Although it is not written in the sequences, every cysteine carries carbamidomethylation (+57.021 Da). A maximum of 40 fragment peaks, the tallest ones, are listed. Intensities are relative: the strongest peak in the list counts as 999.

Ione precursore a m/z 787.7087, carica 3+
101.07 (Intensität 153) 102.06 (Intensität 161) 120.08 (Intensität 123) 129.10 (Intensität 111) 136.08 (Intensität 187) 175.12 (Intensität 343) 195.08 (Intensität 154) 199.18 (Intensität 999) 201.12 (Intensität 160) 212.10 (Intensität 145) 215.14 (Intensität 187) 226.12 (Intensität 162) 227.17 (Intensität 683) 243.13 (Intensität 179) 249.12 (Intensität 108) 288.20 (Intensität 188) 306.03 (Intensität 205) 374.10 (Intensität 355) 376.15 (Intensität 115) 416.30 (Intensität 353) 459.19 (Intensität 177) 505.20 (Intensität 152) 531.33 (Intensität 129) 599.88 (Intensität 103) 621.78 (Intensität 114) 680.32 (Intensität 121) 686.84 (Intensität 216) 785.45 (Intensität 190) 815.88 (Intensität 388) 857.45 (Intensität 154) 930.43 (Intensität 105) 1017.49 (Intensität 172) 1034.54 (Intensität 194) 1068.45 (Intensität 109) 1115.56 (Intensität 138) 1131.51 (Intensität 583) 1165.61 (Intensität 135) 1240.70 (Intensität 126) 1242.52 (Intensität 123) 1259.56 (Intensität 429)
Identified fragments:
imm Q	101.07
imm E	102.06
imm Y	136.08
y1	175.12
a2	199.18
LE-CO internal	215.14
b2	227.17
LE internal	243.13
y2	288.20
M(ox)DI internal	376.15
y3	416.30
LEM(ox)D internal	505.20
y4	531.33
y9-NH3(2+)	621.78
y10(2+)	686.84
y12(2+)	815.88
y6	857.45
y7	1017.49
y8	1131.51
Top hit: ILEM(ox)DIEEIQNCYYDKLR
Probability correct: 99%
Share of listed intensity explained: 61%
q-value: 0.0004
Protein: Cubilin (CUBN, O60494)
Position in protein: 1894-1911
Precursor neutral mass: 2360.104 Da
Order not fixed by the main ion series: E3-I6, I9-Q10

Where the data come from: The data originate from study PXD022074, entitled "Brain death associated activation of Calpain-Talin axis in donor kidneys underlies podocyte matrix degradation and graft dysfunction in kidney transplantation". Organism of origin: Homo sapiens. Conditions of this sample: run type: fraction series; material: kidney cortex biopsy, pooled; fraction: gel slice 01. Proteins were digested with trypsin. The experiment used Q Exactive HF as its mass spectrometer.